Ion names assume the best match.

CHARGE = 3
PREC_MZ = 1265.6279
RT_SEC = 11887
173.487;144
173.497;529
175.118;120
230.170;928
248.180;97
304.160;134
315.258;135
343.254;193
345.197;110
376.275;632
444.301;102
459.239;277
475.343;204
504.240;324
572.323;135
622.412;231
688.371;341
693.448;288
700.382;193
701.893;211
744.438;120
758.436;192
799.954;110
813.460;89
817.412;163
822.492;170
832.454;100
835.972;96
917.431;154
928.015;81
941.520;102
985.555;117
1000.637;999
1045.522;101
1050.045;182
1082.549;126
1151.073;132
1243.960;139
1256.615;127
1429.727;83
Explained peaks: 230.170 is whole tag, 376.275 is y1, 693.448 is y4, 622.412 is y3, 475.343 is y2, 822.492 is y5, 985.555 is y6, 1429.727 is y10
Peptide: [+229.1629]-M[+15.9949]K[+229.1629]EEEVEALMAGQEDSNGC[+57.0215]INYEAFVK[+229.1629]
Probability correct: 0.45
Other candidates: [+229.1629]-MK[+229.1629]EEEVEALM[+15.9949]AGQEDSNGC[+57.0215]INYEAFVK[+229.1629], probability 0.45
Measured neutral mass: 3793.862 Da

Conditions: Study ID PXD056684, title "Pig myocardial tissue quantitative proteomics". The sample analysed here came from Sus scrofa domesticus. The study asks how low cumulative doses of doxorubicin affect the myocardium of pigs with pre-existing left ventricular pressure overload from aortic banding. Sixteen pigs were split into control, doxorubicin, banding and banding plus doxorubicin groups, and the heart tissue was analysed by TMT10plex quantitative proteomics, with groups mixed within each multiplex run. Conditions of this sample: strain: Large White; material: myocardial tissue. Cleavage enzyme: trypsin. Fragmentation by HCD; spectra measured on Orbitrap Fusion.